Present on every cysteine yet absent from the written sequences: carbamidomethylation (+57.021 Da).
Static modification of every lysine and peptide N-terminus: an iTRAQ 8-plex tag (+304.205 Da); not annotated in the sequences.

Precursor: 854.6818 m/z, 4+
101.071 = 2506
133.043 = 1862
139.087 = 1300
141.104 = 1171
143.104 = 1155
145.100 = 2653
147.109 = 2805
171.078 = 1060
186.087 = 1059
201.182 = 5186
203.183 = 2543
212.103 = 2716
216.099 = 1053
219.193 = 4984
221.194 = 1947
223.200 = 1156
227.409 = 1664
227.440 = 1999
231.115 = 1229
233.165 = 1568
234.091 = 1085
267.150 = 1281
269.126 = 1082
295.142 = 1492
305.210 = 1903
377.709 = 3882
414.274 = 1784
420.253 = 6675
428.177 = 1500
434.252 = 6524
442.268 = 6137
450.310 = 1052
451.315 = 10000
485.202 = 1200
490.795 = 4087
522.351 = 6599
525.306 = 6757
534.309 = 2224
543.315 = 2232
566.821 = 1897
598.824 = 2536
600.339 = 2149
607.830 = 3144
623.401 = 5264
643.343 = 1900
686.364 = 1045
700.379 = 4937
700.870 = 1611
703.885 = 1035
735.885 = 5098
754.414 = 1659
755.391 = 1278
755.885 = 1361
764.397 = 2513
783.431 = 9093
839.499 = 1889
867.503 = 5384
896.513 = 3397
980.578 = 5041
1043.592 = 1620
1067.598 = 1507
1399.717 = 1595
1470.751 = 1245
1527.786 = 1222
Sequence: HTGPGILSM(ox)ANAGPNTNGSQFFICTAK
Chance of being right: 99%
Modified residues: oxidation on M9
Chemical formula: C134[13C]14H235N41[15N]2O45S2
Calculated mass: 3414.7274 Da
Precursor error: -8.6 ppm
Backbone bonds with an ion: 18 of 26
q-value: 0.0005
Residues the ladder does not order: P4-G5, P14-F21
Annotation: 101.07: immonium Q | 133.04: immonium C(cam) | 186.09: int. AN | 212.10: int. PN | 216.10: int. NT | 267.15: int. FF-CO | 269.13: int. GPN | 295.14: int. FF | 305.21: cleaved tag | 377.71: b(5) 2+ | 414.27: a(1) | 434.25: b(6) 2+ | 442.27: b(1) | 451.32: y(1) | 490.80: b(7) 2+ | 522.35: y(2) | 525.31: b(2)-H2O | 534.31: b(8) 2+ | 543.32: b(2) | 598.82: b(9)-H2O 2+ | 600.34: b(3) | 607.83: b(9) 2+ | 623.40: y(3) | 643.34: b(10) 2+ | 700.38: b(11) 2+ | 735.89: b(12) 2+ | 754.41: b(5) | 755.39: b(13)-H2O 2+ | 755.89: b(13)-NH3 2+ | 764.40: b(13) 2+ | 783.43: y(4) | 839.50: a(6) | 867.50: b(6) | 896.51: y(5) | 980.58: b(7) | 1043.59: y(6) | 1067.60: b(8) | 1399.72: b(11) | 1470.75: b(12) | 1527.79: b(13)

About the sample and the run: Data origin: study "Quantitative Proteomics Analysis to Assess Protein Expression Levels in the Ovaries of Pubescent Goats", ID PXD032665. The sample originates from Capra hircus. Sample conditions: strain: Anhui white goat; material: ovary; itraq mix: prepubertal and pubertal ovaries. Proteins were proteolysed with trypsin. Data were collected on Q Exactive HF.